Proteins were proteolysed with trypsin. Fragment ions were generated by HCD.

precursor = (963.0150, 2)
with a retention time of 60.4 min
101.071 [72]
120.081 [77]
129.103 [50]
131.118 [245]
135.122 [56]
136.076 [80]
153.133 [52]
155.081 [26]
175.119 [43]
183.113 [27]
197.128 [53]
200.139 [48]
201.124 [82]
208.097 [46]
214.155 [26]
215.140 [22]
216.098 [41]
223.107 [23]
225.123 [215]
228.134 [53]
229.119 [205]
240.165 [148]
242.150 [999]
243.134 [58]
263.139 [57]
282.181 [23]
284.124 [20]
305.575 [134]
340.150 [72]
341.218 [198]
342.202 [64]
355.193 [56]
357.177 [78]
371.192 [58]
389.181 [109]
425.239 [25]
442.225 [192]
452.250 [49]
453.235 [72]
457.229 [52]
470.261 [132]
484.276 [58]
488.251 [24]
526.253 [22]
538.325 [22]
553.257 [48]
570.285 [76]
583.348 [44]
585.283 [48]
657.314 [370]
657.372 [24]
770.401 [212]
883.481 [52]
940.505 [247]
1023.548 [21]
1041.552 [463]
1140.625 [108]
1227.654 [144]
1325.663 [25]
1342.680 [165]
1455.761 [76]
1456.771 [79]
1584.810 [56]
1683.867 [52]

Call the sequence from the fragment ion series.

The neutral mass is 1924.015 Da for the 2+ precursor at m/z 963.0150.

In the y series, reading runs from the C-terminus and begins at water plus a proton (19.018):
y1 153.133: +134.115 = K(+6.02)
y2 240.165: +87.032 = S
y3 355.193: +115.028 = D
y4 442.225: +87.032 = S
y5 570.285: +128.060 = Q
y6 657.314: +87.029 = S
y7 770.401: +113.087 = L/I
y8 883.481: +113.080 = L/I
y9 940.505: +57.024 = G
y10 1041.552: +101.047 = T
y11 1140.625: +99.073 = V
y12 1227.654: +87.029 = S
y13 1342.680: +115.026 = D
y14 1455.761: +113.081 = L/I
y15 1584.810: +129.049 = E
y16 1683.867: +99.057 = V
Remaining mass between the last y ion and MH+: 241.16 = a gap that may be L/I + Q (this step gives no order)

In the b series, reading runs from the N-terminus and begins at a proton (1.007):
b2 242.150: +241.143 = a gap that may be L/I + Q (this step gives no order)
b3 341.218: +99.068 = V
b4 470.261: +129.043 = E
b5 583.348: +113.087 = L/I

Result: (241.143 Da)VELDSVTGLLSQSDSK(+6.02), incomplete where a mass is shown. Read L as L or I.

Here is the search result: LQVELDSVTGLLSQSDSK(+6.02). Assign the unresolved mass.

LQ weighs 241.143, for the gap of 241.143.
The whole peptide comes to 1924.010 Da, against 1924.015 measured.

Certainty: firm, 99%
Fragment assignments:
immonium Q 101.071
y1-H2O+ 135.122
y1+ 153.133
internal VT-H2O 183.113
internal QV-CO 200.139
internal VT 201.124
a2+ 214.155
internal EL-CO 215.140
internal SQ 216.098
b2-NH3+ 225.123
internal QV 228.134
internal VE 229.119
y2+ 240.165
b2+ 242.150
internal EL 243.134
b3+ 341.218
internal VEL 342.202
y3+ 355.193
internal QVE 357.177
y4+ 442.225
b4-H2O+ 452.250
b4-NH3+ 453.235
internal VELD 457.229
b4+ 470.261
y5-NH3+ 553.257
y5+ 570.285
b5+ 583.348
y6+ 657.314
y7+ 770.401
y8+ 883.481
y9+ 940.505
y10-H2O+ 1023.548
y10+ 1041.552
y11+ 1140.625
y12+ 1227.654
y13-NH3+ 1325.663
y13+ 1342.680
y14+ 1455.761
y14+ isotope 1456.771
y15+ 1584.810
y16+ 1683.867